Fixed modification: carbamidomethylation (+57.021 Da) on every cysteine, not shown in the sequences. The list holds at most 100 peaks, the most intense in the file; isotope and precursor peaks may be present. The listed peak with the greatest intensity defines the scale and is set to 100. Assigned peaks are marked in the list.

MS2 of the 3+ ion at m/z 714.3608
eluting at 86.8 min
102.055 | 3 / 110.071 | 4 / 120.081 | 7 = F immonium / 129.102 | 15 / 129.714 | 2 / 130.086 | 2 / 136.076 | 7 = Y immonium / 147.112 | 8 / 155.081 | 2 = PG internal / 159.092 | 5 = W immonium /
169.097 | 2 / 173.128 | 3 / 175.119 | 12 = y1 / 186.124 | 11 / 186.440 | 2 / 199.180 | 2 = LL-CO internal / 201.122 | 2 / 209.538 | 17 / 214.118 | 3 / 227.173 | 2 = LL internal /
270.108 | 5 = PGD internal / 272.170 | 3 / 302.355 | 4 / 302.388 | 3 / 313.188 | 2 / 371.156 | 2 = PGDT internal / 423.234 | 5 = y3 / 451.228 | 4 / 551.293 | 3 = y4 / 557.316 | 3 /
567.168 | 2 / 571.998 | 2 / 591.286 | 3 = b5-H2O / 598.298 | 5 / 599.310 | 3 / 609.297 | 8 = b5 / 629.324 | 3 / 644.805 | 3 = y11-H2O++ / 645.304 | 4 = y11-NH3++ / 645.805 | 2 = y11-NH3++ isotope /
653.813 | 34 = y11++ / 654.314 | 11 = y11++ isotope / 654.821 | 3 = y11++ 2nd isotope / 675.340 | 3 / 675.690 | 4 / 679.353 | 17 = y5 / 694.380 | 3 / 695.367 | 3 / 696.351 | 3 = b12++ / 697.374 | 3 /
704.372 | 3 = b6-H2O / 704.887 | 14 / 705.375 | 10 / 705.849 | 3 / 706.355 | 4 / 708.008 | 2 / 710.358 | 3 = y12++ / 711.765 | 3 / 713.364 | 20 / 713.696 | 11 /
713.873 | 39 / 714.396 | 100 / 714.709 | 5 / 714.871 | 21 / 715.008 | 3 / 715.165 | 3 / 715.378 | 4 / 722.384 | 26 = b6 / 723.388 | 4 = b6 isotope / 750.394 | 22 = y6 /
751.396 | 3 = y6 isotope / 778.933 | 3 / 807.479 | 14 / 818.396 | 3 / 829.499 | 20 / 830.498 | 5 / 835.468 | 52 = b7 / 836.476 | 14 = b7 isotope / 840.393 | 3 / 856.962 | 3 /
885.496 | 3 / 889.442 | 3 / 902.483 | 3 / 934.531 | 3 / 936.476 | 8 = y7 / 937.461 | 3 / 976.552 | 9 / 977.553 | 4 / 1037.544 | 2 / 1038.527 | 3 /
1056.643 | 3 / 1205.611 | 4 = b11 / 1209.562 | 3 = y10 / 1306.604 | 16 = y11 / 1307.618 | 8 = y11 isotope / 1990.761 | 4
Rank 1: RYTSTLLPGDTWAQQTFR [very high]
PTMs: none
Molecular formula: C96H145N27O29
Theoretical neutral mass: 2140.0702 Da
Precursor mass error: -4.5 ppm
Matched intensity: 40%
Organism: Homo sapiens
Observed mass: 2140.061 Da
Stretches of unproven order: R1-T5, G9-T11, T16-F17

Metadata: The analysed material came from Homo sapiens. Sample details: material: cultured breast cancer cells. Peptides were generated by digestion with trypsin. MS2 fragmentation method: HCD.